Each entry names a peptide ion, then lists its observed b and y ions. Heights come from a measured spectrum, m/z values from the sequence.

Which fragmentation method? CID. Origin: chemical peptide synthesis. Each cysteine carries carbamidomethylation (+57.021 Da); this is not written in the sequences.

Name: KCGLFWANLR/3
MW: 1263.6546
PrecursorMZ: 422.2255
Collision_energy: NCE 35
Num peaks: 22
175.119 7 y1
201.627 3 y3^2
237.145 17 y4^2
288.203 8 y2
289.133 10 b2
303.657 11 b5^2
330.185 74 y5^2
346.154 1 b3
396.697 100 b6^2
402.246 60 y3
403.719 83 y6^2
432.215 35 b7^2
459.238 20 b4
460.261 8 y7^2
473.283 86 y4
488.772 4 y8^2
489.237 7 b8^2
545.779 10 b9^2
568.787 4 y9^2
606.307 62 b5
659.362 20 y5
792.386 10 b6

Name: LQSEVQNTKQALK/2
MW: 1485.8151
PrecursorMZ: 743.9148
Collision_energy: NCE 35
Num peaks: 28
242.150 10 b2
260.197 1 y2
329.182 6 b3
331.234 4 y3
344.721 2 y6^2
401.743 1 y7^2
458.225 18 b4
459.293 15 y4
514.772 23 b9^2
557.293 9 b5
579.828 12 y10^2
587.388 12 y5
614.320 12 b11^2
623.344 100 y11^2
670.862 8 b12^2
685.352 8 b6
687.373 14 y12^2
688.435 25 y6
799.394 5 b7
802.478 38 y7
900.442 2 b8
930.537 58 y8
1028.537 5 b9
1029.605 47 y9
1158.648 30 y10
1227.633 8 b11
1245.680 93 y11
1340.717 7 b12

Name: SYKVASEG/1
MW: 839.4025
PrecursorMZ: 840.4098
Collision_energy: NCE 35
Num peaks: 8
292.114 4 y3
379.198 17 b3
462.219 5 y5
478.266 69 b4
549.303 62 b5
590.314 24 y6
636.335 40 b6
765.378 100 b7

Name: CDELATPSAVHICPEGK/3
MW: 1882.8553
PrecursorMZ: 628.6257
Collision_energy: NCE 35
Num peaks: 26
204.134 3 y2
215.618 2 y4^2
276.065 14 b2
405.107 28 b3
420.705 4 y7^2
430.230 3 y4
470.239 2 y8^2
518.192 19 b4
549.274 6 y10^2
589.229 11 b5
590.260 6 y5
591.266 6 b11^2
597.800 37 y11^2
648.324 64 y12^2
683.843 100 y13^2
690.276 6 b6
703.344 5 y6
727.824 1 b13^2
740.385 50 y14^2
787.329 2 b7
804.906 39 y15^2
840.403 9 y7
862.420 4 y16^2
869.382 2 b16^2
939.472 2 y8
1194.594 2 y11

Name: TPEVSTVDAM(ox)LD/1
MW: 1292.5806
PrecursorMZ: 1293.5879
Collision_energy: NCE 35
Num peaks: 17
394.164 2 y3
427.219 8 b4
465.201 2 y4
514.251 6 b5
580.228 4 y5
615.298 9 b6
679.297 9 y6
714.367 30 b7
780.344 12 y7
829.394 71 b8
867.376 18 y8
900.431 32 b9
966.445 14 y9
1047.466 61 b10
1095.487 6 y10
1160.550 100 b11
1192.540 6 y11

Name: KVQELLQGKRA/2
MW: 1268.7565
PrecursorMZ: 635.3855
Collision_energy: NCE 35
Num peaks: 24
228.171 6 b2
246.156 17 y2
356.229 5 b3
374.251 10 y3
393.253 4 y7^2
431.272 54 y4
448.764 6 b8^2
457.775 5 y8^2
485.272 12 b4
512.811 90 b9^2
521.804 55 y9^2
559.331 55 y5
571.338 100 y10^2
590.862 67 b10^2
598.356 15 b5
672.415 70 y6
711.440 20 b6
785.499 68 y7
839.499 17 b7
896.520 7 b8
914.542 55 y8
1024.615 20 b9
1042.600 69 y9
1141.669 23 y10

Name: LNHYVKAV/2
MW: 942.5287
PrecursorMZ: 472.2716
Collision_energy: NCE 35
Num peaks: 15
189.123 16 y2
228.134 15 b2
317.218 12 y3
358.708 96 y6^2
365.193 22 b3
378.214 19 b6^2
413.732 100 b7^2
416.287 40 y4
528.257 14 b4
579.350 26 y5
627.325 34 b5
716.409 32 y6
755.420 15 b6
826.457 4 b7
830.452 1 y7

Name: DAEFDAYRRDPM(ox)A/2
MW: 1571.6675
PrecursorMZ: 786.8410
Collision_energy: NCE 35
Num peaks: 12
334.143 10 y3
463.182 2 b4
498.240 6 y8^2
562.760 12 b9^2
620.273 100 b10^2
629.288 5 y10^2
693.809 2 y11^2
729.328 17 y12^2
742.317 3 b12^2
968.411 2 b8
1124.512 2 b9
1239.539 13 b10

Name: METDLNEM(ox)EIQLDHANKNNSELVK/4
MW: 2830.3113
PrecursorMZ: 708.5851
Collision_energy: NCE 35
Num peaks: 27
261.090 4 b2
362.138 1 b3
537.281 1 y14^3
575.340 3 y5
590.249 2 b5
617.990 1 y16^3
627.333 2 y11^2
667.002 5 y17^3
676.972 2 b17^3
684.847 3 y12^2
689.383 1 y6
741.389 4 y13^2
748.030 13 y19^3
785.725 8 y20^3
803.426 2 y7
805.418 9 y14^2
824.067 14 y21^3
825.025 1 b21^3
858.366 100 b14^2
861.960 2 y15^2
862.720 3 b22^3
895.743 5 b23^3
900.764 16 y23^3
926.482 4 y16^2
999.999 2 y17^2
1064.521 2 y18^2
1121.542 2 y19^2

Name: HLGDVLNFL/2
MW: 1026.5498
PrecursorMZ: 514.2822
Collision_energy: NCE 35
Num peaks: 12
261.637 5 b5^2
279.170 30 y2
318.179 2 b6^2
375.201 9 b7^2
393.213 12 y3
423.199 2 b4
448.735 100 b8^2
506.297 11 y4
522.267 12 b5
635.351 25 b6
749.394 74 b7
896.462 28 b8

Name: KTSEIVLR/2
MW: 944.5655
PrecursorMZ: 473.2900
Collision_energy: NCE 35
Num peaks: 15
175.119 17 y1
230.150 6 b2
288.203 23 y2
315.203 2 y5^2
329.692 8 b6^2
387.271 12 y3
409.243 22 y7^2
446.225 6 b4
500.355 18 y4
559.309 5 b5
629.398 10 y5
658.377 2 b6
716.430 65 y6
771.461 11 b7
817.478 100 y7